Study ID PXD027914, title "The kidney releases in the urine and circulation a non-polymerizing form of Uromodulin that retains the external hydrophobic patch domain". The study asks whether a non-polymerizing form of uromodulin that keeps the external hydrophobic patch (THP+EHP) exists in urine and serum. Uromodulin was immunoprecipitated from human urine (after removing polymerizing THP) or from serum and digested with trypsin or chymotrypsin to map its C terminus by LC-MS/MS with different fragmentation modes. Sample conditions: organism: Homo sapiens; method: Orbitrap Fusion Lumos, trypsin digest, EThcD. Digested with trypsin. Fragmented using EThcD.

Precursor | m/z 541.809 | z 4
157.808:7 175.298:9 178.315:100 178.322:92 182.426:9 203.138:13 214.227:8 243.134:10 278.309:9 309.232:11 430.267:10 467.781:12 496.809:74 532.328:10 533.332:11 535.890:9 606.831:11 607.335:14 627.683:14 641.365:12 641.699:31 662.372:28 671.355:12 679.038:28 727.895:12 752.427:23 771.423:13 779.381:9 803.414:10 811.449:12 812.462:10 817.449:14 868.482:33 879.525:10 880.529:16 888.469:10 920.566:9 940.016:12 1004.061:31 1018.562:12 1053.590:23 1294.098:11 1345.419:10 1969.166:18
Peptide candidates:
1. LEGIIPALESAHALAEVFKR | confident
Chemical formula: C99H162N26O28
Calculated monoisotopic mass: 2163.2052 Da
Intensity explained: 35%
Cleavages seen: 11 of 19
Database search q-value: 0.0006
Measured neutral mass: 2163.207 Da
Residues whose order the peaks leave open: G3-I4, I5-P6, S10-A15, V17-F18
Ions assigned: 243.13 is b(2), 430.27 is c(4), 532.33 is y(4)-17, 533.33 is z(4), 606.83 is z(11)(2+), 607.34 is b(12)-18(2+), 641.37 is y(18)(3+), 662.37 is z(5), 671.36 is z(12)(2+), 679.04 is z(19)(3+), 727.90 is z(13)(2+), 752.43 is c(15)(2+), 771.42 is y(14)(2+), 868.48 is z(16)(2+), 940.02 is c(18)(2+), 1004.06 is c(19)(2+), 1053.59 is y(9)-17